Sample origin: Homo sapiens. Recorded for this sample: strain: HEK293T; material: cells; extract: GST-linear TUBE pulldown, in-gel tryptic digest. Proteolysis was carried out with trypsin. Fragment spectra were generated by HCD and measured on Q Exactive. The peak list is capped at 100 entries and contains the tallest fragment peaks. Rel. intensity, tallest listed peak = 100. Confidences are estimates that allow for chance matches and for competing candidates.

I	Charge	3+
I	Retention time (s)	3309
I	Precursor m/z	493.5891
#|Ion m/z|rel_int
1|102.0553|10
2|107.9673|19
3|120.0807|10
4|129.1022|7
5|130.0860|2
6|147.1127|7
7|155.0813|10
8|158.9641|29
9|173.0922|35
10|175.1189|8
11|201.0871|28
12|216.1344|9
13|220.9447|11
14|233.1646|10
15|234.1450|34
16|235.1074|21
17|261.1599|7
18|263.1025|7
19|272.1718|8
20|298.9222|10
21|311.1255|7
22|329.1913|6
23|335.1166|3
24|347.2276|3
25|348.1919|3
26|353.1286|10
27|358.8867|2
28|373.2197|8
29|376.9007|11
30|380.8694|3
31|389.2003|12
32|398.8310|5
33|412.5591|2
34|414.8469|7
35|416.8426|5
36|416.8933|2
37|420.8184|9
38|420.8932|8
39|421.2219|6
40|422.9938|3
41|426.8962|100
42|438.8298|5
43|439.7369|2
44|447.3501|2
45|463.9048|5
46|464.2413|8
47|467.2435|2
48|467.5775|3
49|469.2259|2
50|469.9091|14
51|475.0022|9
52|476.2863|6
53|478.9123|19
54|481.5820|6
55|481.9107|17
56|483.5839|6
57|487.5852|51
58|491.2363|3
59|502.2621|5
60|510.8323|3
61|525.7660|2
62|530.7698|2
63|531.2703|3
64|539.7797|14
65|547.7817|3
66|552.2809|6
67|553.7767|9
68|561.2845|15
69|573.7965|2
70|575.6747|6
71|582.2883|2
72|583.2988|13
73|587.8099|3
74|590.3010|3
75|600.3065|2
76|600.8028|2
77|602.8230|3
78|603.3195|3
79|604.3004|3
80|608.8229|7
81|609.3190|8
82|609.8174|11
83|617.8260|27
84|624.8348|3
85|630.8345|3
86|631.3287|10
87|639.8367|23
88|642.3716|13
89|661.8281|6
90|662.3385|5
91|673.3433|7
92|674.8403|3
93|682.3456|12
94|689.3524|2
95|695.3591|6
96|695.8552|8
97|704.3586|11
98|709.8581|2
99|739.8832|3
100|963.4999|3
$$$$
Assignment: AELALSLLQETPR plus a calcium ion in place of two protons (+37.947 Da), site not determined [90%]
Precursor neutral mass: 1477.745 Da
Fragment matches: imm E = 102.0553; a2 = 173.0922; y1 = 175.1189; b2 = 201.0871; y2 = 272.1718; y3 = 373.2197; y10^3 = 389.2003; y11^3 = 426.8962; y12^3 = 469.9091; precursor-H2O^3 = 487.5852; y8^2 = 491.2363; y9^2 = 547.7817; y10^2 = 583.2988; y11-H2O^2 = 630.8345; y11-NH3^2 = 631.3287; y11^2 = 639.8367; y12-H2O^2 = 695.3591; y12-NH3^2 = 695.8552; y12^2 = 704.3586; precursor^2 = 739.8832